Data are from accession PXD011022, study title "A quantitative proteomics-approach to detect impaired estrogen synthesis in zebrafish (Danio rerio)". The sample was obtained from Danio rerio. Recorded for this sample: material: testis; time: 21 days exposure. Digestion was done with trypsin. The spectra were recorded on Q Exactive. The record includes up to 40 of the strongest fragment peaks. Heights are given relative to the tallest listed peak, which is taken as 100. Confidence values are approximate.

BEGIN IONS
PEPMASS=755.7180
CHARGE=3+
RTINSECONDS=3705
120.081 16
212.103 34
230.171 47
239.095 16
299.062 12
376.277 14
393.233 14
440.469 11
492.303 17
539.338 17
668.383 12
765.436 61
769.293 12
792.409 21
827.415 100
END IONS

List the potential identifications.
(tmt)-YVYGDVPNTFDPEYK(tmt)
Reliability: 0.99

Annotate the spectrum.
  376.277 y1
  539.338 y2
  668.383 y3
  765.436 y4
  393.233 b1
  492.303 b2
  827.415 b5
  212.103 internal PN
  120.081 F immonium
  230.171 cleaved tag